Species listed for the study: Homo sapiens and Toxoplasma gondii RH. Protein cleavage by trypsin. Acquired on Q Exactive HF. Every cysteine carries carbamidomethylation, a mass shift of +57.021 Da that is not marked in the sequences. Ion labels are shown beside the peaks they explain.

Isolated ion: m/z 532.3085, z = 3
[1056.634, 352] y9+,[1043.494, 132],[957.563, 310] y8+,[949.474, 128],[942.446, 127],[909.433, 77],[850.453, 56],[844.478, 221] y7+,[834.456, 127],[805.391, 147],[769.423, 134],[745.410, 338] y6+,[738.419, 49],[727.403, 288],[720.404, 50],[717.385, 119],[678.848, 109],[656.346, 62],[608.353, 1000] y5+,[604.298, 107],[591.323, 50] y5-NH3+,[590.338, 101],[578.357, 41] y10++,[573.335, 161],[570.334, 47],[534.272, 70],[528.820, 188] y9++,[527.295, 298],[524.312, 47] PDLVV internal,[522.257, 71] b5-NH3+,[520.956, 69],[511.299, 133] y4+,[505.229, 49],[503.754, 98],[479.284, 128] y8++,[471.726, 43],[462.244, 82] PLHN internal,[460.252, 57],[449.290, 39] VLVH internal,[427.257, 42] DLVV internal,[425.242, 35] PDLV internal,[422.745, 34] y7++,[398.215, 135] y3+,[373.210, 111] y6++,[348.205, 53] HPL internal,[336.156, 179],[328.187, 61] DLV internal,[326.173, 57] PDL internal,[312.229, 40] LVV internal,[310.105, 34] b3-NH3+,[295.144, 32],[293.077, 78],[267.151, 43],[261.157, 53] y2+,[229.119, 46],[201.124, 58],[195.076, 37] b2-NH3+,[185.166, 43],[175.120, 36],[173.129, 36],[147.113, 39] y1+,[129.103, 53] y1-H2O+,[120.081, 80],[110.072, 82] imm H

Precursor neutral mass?
Subtract 1.00728 from the m/z and multiply the result by 3: 1593.904 Da.

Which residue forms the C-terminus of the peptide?
K, lysine.

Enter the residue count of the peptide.
14 residues long.

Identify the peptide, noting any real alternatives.
NPDLVVLVHPLHNK, firm, 99%
Further peaks fit a co-eluting peptide: LDNFLGEVR (2+), giving y1+ at 175.120; b2+ at 229.119; y4+ at 460.252; y5+ at 573.335; y6+ at 720.404; y8+ at 949.474